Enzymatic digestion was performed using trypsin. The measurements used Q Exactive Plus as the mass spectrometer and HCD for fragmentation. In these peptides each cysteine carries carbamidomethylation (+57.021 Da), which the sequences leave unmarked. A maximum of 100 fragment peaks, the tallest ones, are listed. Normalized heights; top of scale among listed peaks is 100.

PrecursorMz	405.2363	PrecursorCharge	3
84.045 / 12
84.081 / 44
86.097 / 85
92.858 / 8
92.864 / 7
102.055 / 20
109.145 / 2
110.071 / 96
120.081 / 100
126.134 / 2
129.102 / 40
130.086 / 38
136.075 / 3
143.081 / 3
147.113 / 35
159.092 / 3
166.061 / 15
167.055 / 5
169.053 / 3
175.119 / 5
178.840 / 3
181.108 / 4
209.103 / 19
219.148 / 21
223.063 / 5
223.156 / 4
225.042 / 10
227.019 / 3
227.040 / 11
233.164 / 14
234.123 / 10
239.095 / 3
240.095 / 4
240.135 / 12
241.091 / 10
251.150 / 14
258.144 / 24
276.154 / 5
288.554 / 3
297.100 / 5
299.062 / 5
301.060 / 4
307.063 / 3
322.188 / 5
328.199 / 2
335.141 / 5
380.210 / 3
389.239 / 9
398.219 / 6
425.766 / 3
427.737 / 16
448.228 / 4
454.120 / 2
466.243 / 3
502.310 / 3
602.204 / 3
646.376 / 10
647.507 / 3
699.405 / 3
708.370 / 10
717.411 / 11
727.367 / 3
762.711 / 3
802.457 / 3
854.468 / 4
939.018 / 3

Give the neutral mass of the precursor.
Taking the proton mass 1.00728 off the m/z and then multiplying by 3 gives 1212.687 Da.

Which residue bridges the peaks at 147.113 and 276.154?
Between the peaks lies a gap of 129.041, matching glutamate (E), for which the residue mass is 129.043.

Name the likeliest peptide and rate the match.
VFIHAGSILEK
Probability correct: 99%

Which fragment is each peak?
Imm-F at 120.08, Imm-H at 110.07, Imm-L/I at 86.10, Imm-K-NH3 at 84.08, y1-H2O at 129.10, y1-NH3 at 130.09, y1 at 147.11, y2-H2O at 258.14, a2 at 219.15, Imm-E at 102.06, internal HA at 209.10, y8^2 at 427.74, internal IH at 251.15, Imm-E-H2O at 84.05, y7 at 717.41, y6 at 646.38, y3 at 389.24, internal FIH at 398.22, internal IHA at 322.19, y2 at 276.15, internal HA-CO at 181.11, internal IH-CO at 223.16, y8 at 854.47, y7-H2O at 699.41

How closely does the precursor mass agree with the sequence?
The calculated value is m/z 405.2362, and the resulting error is +0.3 ppm.

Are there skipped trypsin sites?
No missed sites.

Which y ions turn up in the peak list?
y1, y2, y3, y6, y7 and y8.